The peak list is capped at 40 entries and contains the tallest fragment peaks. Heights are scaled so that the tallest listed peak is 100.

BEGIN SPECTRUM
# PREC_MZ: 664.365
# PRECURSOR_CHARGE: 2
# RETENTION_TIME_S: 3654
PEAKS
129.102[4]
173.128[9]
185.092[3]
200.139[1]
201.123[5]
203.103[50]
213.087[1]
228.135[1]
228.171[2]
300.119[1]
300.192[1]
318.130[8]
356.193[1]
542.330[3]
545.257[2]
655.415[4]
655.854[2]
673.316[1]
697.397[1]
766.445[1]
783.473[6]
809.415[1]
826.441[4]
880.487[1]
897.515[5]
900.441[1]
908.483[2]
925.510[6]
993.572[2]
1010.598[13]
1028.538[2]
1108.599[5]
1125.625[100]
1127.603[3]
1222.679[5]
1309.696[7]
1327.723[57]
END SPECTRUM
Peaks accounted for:
203.103 y2 +PS
318.130 y3 +D
545.257 y5 +NL
673.316 y6 +Q
900.441 y8 +NL
1028.538 y9 +K
1127.603 y10 +V
201.123 b2 +SI
300.192 b3 +V
542.330 b5 +KN
655.415 b6 +L
783.473 b7 +Q
897.515 b8 +N
1010.598 b9 +L
1125.625 b10 +D
1222.679 b11 +P
185.092 y2-H2O
300.119 y3-H2O
766.445 b7-NH3
880.487 b8-NH3
993.572 b9-NH3
1108.599 b10-NH3
173.128 a2
655.854 precursor-NH3++
1327.723 precursor
200.139 int(NL-CO)
213.087 int(DP)
228.135 int(NL)
228.171 int(VK)
356.193 int(NLQ)
Best match: SIVKNLQNLDPS - 99%
Modifications: none; Chemical formula: C57H98N16O20; Theoretical neutral mass: 1326.7143 Da; Matched intensity: 92%; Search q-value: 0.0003; Protein: Cholecystokinin (CCK, P06307); Species: Homo sapiens; Precursor neutral mass: 1326.715 Da

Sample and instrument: Source species: Homo sapiens. HLA-I complexes from SK-N-MC/HLA-A*02:01 cells were immunoprecipitated (bb7.2 then w6/32) and acid-eluted. Peptides were fractionated on monolithic C18 RP-HPLC into pools, then analysed label-free on an Orbitrap Fusion. The sample: run type: fraction series; strain: SK-N-MC expressing HLA-A*02:01; material: cells; health: Ewing sarcoma; treatment: untreated; extract: HLA class I peptides (bb7.2 immunoprecipitation); fraction: 10. Note that the peptides were measured with no protease digestion. Instrument of acquisition: Orbitrap Fusion.